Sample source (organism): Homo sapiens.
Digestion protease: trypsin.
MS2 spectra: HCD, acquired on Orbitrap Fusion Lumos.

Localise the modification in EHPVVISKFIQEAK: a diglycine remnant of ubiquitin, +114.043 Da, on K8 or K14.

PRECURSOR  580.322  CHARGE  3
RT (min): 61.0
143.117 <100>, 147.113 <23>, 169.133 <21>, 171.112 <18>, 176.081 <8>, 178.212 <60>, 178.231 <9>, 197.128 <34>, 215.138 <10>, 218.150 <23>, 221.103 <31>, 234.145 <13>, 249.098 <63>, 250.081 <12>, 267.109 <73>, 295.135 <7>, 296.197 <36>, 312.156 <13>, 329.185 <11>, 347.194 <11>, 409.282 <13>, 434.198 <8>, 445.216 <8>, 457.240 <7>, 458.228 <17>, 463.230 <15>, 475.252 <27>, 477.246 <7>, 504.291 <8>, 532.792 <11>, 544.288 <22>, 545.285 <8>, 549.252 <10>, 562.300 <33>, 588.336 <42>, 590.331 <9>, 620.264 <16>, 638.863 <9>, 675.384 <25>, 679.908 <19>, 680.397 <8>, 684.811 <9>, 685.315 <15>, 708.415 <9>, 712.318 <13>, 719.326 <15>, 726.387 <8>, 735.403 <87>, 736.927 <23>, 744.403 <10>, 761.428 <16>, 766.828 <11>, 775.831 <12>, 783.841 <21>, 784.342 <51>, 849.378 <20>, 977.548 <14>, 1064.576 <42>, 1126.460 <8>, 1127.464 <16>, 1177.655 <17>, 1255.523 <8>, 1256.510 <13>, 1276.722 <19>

What is seen for y4 at 475.252, y5 at 588.336 and y6 at 735.403 fits K8 and does not fit K14. Site = K8; peptide = EHPVVISK(+114.04)FIQEAK.

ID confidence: 0.99
Ions assigned:
y1 147.113
int PV-CO 169.133
int PV 197.128
y2 218.150
b2-H2O 249.098
b2 267.109
int PVV 296.197
y3-H2O 329.185
y3 347.194
int PVVI 409.282
b4-H2O 445.216
y4-H2O 457.240
y4-NH3 458.228
b4 463.230
y4 475.252
int SK(+114.04)F 477.246
y8^2+ 532.792
b5-H2O 544.288
b5 562.300
y5 588.336
int ISK(+114.04)F 590.331
y10^2+ 638.863
b6 675.384
y6 735.403
y12^2+ 736.927
b7-H2O 744.403
y7 977.548
y8 1064.576
y9 1177.655
y10 1276.722